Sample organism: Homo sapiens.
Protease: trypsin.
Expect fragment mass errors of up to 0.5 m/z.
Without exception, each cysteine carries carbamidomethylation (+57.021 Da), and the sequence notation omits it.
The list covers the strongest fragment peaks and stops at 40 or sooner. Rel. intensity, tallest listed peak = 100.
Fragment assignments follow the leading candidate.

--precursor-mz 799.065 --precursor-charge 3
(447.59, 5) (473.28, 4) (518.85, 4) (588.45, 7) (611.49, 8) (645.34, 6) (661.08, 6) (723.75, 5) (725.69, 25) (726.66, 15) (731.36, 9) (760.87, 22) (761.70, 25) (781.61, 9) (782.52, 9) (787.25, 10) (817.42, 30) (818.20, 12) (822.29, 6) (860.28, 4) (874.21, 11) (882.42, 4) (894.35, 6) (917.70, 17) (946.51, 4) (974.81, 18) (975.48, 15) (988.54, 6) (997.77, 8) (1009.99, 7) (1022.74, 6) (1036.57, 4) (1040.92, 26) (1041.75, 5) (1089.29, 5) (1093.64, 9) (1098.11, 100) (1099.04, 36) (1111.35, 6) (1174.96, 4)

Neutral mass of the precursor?
2394.173 Da [(m/z − 1.00728) × 3].

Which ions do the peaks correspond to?
mz,ion
473.28,y4
588.45,y5 +D
731.36,y6 +E(+14.02)
894.35,y7 +Y
1022.74,y8 +Q
1093.64,y9 +A
611.49,y10^2+ +K
661.08,y11^2+ +V
725.69,y12^2+ +E
760.87,y13^2+ +A
817.42,y14^2+ +I
874.21,y15^2+ +I
917.70,y16^2+ +S
975.48,y17^2+ +D
1040.92,y18^2+ +M
1098.11,y19^2+ +D
946.51,b9
1111.35,b20^2+
1089.29,y19-18^2+

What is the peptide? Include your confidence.
1) SLDMDSIIAEVKAQYE(+14.02)DIANR [0.85]
2) none of these [0.15]